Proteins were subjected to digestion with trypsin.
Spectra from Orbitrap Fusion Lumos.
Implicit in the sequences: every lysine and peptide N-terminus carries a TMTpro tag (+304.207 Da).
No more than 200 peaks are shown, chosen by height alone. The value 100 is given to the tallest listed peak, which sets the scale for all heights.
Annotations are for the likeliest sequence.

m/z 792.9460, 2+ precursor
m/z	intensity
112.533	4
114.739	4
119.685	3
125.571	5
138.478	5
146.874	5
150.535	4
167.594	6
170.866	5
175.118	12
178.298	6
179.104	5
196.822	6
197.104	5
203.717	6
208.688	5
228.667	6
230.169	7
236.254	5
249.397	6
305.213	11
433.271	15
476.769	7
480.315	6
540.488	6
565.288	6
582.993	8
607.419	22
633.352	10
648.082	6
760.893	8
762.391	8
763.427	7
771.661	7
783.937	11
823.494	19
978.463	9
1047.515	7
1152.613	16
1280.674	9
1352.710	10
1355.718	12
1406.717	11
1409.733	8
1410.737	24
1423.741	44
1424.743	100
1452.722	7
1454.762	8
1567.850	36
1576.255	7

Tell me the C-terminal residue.
R, that is, arginine.

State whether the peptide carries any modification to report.
None.

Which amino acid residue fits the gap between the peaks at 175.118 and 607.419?
Gap of 432.301 observed, consistent with residue mass 432.302 for lysine (K) with a TMTpro tag.

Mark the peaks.
175.118 is y1 | 607.419 is y2 | 823.494 is y4 | 476.769 is y5++ | 1152.613 is y7 | 433.271 is b1 | 633.352 is b3 | 762.391 is b4 | 978.463 is b6 | 783.937 is prec-H2O++ | 305.213 is whole tag

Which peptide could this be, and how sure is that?
* QAEESEKR 0.95

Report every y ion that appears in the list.
y1, y2, y4, y5 and y7.

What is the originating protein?
Glutamyl-tRNA(Gln) amidotransferase subunit A, mitochondrial (Qrsl1, Q9CZN8), residues 51 to 58.